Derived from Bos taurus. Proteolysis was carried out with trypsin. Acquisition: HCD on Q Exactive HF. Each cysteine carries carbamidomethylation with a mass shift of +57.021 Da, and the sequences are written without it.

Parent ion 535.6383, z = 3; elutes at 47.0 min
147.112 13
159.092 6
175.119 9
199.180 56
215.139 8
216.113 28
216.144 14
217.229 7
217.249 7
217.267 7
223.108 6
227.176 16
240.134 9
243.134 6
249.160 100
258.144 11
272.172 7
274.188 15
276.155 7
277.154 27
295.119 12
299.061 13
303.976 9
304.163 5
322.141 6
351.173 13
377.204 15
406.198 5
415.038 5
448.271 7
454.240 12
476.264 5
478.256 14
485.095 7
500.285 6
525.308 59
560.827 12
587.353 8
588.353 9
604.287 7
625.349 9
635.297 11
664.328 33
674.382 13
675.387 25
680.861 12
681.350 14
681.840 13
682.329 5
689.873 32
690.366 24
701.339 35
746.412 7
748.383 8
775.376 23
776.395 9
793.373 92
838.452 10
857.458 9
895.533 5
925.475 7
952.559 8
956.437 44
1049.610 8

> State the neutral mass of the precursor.
Mass (neutral) 1603.893 Da, computed as (m/z − 1.00728) × 3.

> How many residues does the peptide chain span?
It has 15 residues.

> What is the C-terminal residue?
R, that is, arginine.

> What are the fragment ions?
175.119,y1
199.180,a2
227.176,b2
274.188,y2
448.271,y8++
500.285,y4
525.308,y10++
560.827,y11++
625.349,y12++
680.861,y13-H2O++
689.873,y13++
746.412,y14++
895.533,y8
952.559,y9
1049.610,y10

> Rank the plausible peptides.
{"IIEEAPGPGIKPEVR": 0.99}

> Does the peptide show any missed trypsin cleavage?
Missed sites: 0.

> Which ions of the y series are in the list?
y1, y2, y4, y8, y9, y10, y11, y12, y13 and y14.

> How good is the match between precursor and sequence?
With a calculated m/z of 535.6384, the error comes to -0.2 ppm.